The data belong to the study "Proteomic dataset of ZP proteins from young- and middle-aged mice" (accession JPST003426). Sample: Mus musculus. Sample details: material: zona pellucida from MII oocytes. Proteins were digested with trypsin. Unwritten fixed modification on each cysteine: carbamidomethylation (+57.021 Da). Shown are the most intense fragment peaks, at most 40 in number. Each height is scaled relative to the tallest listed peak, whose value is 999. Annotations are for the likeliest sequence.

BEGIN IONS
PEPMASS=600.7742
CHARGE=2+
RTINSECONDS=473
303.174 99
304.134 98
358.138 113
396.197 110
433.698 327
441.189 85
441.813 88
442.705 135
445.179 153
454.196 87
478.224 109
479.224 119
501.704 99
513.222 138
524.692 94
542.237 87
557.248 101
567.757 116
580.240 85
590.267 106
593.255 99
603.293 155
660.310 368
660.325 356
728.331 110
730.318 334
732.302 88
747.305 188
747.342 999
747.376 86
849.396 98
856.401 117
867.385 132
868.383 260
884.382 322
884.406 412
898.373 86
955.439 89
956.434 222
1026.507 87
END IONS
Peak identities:
y2+ +QR	303.174
y4+ +HY	603.293
y5+ +G	660.325
y6+ +S	747.342
y7+ +H	884.406
y7++	442.705
y8+ +A	955.439
y8++	478.224
y10++ +SA	557.248
b5+	454.196
b9+	898.373
y6-NH3+	730.318
y7-NH3+	867.385
y7-H2O++	433.698
b7-H2O+	580.240
internal SGHY	445.179
Likeliest peptide: SSAAHSGHYQR - 0.99
Molecular formula: C49H73N19O17
Calculated mass: 1199.5432 Da
Precursor error: -7.8 ppm
Source protein: Zona pellucida sperm-binding protein 2 (Zp2, P20239)
Protein positions: 575-585
Protein's organism: Mus musculus
Precursor neutral mass: 1199.534 Da
Specificity: one end was not made by the enzyme
Residues whose order the peaks leave open: S2-A3, H8-Y9, Q10-R11